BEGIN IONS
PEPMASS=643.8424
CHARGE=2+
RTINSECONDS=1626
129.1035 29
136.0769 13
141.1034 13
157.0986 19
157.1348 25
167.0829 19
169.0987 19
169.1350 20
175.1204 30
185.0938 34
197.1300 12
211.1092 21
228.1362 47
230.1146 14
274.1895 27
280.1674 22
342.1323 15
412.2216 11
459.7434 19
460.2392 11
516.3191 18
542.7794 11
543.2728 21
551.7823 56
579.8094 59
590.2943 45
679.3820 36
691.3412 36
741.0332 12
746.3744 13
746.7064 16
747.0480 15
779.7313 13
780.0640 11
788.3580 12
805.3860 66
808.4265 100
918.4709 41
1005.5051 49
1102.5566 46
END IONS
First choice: ALPSLNTGSSSPR
Reliability: 99%
PTMs: none
Precursor error: +5.9 ppm
Cleavages seen: 7 of 12
From protein: TRAF-type zinc finger domain-containing protein 1 (TRAFD1, O14545)
Residues the ladder does not order: A1-L2, G8-P12
Marked peaks:
int PS-CO: 157.0986
a2: 157.1348
int PS-H2O: 167.0829
y1: 175.1204
int PS: 185.0938
int LN: 228.1362
int PSLN: 412.2216
y9++: 459.7434
y11-H2O++: 542.7794
y11-NH3++: 543.2728
y11++: 551.7823
y6: 590.2943
b7-H2O: 679.3820
y7: 691.3412
y8-NH3: 788.3580
y8: 805.3860
y9: 918.4709
y10: 1005.5051
y11: 1102.5566

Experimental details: The sample is from Homo sapiens. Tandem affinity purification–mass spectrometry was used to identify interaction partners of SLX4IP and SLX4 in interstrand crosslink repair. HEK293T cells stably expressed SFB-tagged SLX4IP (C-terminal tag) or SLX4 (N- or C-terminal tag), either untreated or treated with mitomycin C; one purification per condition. Sample conditions: strain: HEK293T; material: cells; genotype: stable expression of C-terminal SFB-tagged SLX4IP; treatment: untreated; extract: tandem affinity purification (streptavidin and S-protein beads). Digestion protease: trypsin. These are HCD spectra acquired on Q Exactive.